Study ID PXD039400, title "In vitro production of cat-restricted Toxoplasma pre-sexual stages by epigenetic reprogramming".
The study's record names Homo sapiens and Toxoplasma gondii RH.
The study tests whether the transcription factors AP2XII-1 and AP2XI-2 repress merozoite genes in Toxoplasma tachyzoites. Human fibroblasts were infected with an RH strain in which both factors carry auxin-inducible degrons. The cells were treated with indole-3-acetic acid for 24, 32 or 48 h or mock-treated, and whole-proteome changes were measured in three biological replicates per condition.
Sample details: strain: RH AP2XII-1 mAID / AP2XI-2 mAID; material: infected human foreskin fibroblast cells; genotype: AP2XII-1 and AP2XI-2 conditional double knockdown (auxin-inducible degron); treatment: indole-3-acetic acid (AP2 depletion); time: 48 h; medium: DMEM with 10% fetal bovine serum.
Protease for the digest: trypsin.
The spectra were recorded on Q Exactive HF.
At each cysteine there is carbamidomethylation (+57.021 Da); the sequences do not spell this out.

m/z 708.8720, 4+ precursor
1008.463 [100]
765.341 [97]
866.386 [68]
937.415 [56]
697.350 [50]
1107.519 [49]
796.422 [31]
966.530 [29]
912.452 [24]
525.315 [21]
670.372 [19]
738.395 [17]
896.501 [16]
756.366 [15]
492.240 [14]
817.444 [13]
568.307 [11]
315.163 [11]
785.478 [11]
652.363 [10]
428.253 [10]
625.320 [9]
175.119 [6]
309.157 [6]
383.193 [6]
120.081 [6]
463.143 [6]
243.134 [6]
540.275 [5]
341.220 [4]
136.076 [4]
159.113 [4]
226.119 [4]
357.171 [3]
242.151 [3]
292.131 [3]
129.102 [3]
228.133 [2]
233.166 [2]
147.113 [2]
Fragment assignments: 1008.46 (y10), 765.34 (y7), 866.39 (y8), 937.42 (y9), 1107.52 (y11), 670.37 (b6), 492.24 (y4), 817.44 (b7), 568.31 (int(PGATLQ)), 315.16 (b3), 652.36 (b6-H2O), 428.25 (b4), 175.12 (y1), 120.08 (imm(F)), 243.13 (int(LE)), 341.22 (int(VQI)), 159.11 (a2), 226.12 (int(PGA)), 242.15 (int(QI)), 228.13 (int(VQ))
Possible identities:
1. SVQILEFLPGATLQEVVAATGSESTER: 90%
Chemical formula: C123H202N32O44
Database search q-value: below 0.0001
Residues whose order the peaks leave open: S1-Q3, L5-E6, L8-V16, G21-E23, S24-E26